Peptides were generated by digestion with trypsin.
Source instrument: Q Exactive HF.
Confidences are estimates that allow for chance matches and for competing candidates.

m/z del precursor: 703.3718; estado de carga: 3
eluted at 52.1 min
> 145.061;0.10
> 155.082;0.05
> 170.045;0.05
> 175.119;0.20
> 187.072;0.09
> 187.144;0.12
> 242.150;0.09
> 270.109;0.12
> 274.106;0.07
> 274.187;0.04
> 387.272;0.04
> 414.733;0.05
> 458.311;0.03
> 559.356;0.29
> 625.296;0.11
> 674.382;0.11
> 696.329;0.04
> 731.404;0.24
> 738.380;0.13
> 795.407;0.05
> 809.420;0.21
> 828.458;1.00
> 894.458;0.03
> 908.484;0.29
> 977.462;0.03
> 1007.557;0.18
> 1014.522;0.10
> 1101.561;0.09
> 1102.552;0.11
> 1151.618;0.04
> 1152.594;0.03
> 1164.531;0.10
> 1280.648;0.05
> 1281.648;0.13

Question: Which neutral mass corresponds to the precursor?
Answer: Evaluating 3 × (m/z − 1.00728) gives 2107.094 Da.

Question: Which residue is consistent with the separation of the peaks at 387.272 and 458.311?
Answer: A gap of 71.039 fits alanine (A), residue mass 71.037.

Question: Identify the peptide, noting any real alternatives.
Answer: {"ITGTDHIAVVSGEPGDTALVR": "firm, 99%"}

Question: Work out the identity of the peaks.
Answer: 175.119 is y1, 274.187 is y2, 387.272 is y3, 458.311 is y4, 559.356 is y5, 674.382 is y6, 731.404 is y7, 828.458 is y8, 414.733 is y8^2+, 1014.522 is y10, 1101.561 is y11, 625.296 is b6, 738.380 is b7, 809.420 is b8, 908.484 is b9, 1007.557 is b10, 1151.618 is b12, 1280.648 is b13, 187.144 is a2, 145.061 is int SG, 155.082 is int PG, 187.072 is int GE, 270.109 is int PGD, 274.106 is int GTD

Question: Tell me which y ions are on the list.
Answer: y1, y2, y3, y4, y5, y6, y7, y8, y10 and y11.

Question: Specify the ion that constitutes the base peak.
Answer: The identity of the m/z 828.458 peak is y8: the last 8 residues (PGDTALVR), charge 1+.

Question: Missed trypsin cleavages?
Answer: No missed sites.

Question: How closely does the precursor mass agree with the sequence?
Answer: The theoretical value, m/z 703.3709, yields a relative error of +1.2 ppm.